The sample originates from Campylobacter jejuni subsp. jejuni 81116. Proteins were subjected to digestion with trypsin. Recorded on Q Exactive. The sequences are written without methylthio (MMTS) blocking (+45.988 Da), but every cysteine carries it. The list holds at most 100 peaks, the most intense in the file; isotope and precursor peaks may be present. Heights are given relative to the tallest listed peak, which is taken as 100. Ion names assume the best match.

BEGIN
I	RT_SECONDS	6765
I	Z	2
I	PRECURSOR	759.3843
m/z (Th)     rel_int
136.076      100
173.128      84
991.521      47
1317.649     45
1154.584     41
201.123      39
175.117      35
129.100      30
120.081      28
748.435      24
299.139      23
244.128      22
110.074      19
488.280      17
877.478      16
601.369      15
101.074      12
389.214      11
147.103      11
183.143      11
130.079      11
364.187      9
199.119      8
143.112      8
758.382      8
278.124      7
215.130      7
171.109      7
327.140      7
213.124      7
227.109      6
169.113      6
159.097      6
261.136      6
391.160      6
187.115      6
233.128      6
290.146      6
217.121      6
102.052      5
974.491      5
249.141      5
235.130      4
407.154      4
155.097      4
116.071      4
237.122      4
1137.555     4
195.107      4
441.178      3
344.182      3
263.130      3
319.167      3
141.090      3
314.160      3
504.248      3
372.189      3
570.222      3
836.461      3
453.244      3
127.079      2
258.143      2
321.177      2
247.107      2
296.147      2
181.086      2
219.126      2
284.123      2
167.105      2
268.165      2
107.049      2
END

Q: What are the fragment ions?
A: 175.117 y1 +R | 290.146 y2 +D | 389.214 y3 +V | 488.280 y4 +V | 601.369 y5 +L | 748.435 y6 +F | 877.478 y7 +E | 991.521 y8 +N | 1154.584 y9 +Y | 1317.649 y10 +Y | 201.123 b2 +TV | 364.187 b3 +Y | 372.189 y3-NH3 | 974.491 y8-NH3 | 1137.555 y9-NH3 | 173.128 a2 | 391.160 NEF internal | 407.154 YNE internal | 441.178 YYN internal | 504.248 NEFL internal | 570.222 YYNE internal | 120.081 imm(F) | 136.076 imm(Y)

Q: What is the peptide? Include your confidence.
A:
  TVYYNEFLVVDR	very strong, 99%

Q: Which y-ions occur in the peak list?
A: y1, y2, y3, y4, y5, y6, y7, y8, y9 and y10.

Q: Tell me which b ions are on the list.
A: b2 and b3.